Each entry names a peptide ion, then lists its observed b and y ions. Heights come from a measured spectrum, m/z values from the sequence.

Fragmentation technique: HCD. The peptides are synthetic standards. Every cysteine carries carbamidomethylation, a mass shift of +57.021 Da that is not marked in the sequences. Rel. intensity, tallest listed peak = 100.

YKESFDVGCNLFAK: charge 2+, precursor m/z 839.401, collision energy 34
147.113[47] = y1
218.150[59] = y2
292.166[83] = b2
365.218[65] = y3
421.208[83] = b3
478.302[27] = y4
508.240[14] = b4
592.345[25] = y5
655.309[5] = b5
752.376[22] = y6
757.869[31] = y13++
770.336[19] = b6
809.397[100] = y7
869.404[13] = b7
908.466[71] = y8
926.425[4] = b8
1023.493[56] = y9
1170.561[43] = y10
1200.499[14] = b10
1257.593[71] = y11
1313.583[10] = b11
1386.636[74] = y12

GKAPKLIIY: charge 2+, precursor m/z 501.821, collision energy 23
182.081[75] = y1
186.124[72] = b2
257.161[28] = b3
295.165[38] = y2
354.214[3] = b4
354.742[13] = b7++
408.249[2] = y3
411.284[100] = b8++
473.310[2] = y8++
482.309[3] = b5
521.333[1] = y4
595.393[9] = b6
649.428[3] = y5
708.477[66] = b7
746.481[66] = y6
817.518[80] = y7
821.561[79] = b8

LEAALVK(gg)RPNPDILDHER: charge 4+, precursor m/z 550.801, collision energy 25
175.119[2] = y1
186.087[1] = y4+++
221.114[2] = y3++
243.134[39] = b2
278.627[1] = y4++
314.171[8] = b3
385.208[5] = b4
391.711[5] = y6++
441.220[5] = y3
454.569[2] = y11+++
497.751[6] = y8++
535.281[7] = y12+++
556.247[8] = y4
568.304[21] = y13+++
597.361[2] = b6
603.299[3] = y10++
605.999[32] = y14+++
629.678[21] = y15+++
653.357[100] = y16+++
669.331[8] = y5
681.350[8] = y11++
696.371[26] = y17+++
709.891[4] = b12++
782.416[4] = y6
802.419[28] = y12++
851.953[18] = y13++
908.495[10] = y14++
994.495[3] = y8

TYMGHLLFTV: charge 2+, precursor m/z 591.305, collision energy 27
118.086[29] = y1
219.134[94] = y2
265.118[46] = b2
366.202[13] = y3
396.159[2] = b3
408.707[4] = b7++
482.241[7] = b8++
532.765[19] = b9++
540.781[2] = y9++
590.239[10] = b5
703.323[30] = b6
729.429[3] = y6
786.451[12] = y7
816.407[70] = b7
917.491[57] = y8
963.476[100] = b8
1064.523[29] = b9
1080.555[3] = y9

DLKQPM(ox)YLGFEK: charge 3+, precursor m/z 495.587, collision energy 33
147.113[48] = y1
229.118[28] = b2
243.140[7] = b4++
276.155[26] = y2
291.666[9] = b5++
297.168[2] = y5++
357.213[16] = b3
365.184[11] = b6++
423.224[18] = y3
480.245[100] = y4
485.272[52] = b4
500.744[33] = y8++
564.773[2] = y9++
582.325[7] = b5
593.329[41] = y5
628.821[53] = y10++
685.363[2] = y11++
729.360[12] = b6
756.393[46] = y6
892.423[5] = b7
903.428[5] = y7
1000.481[37] = y8
1128.539[2] = y9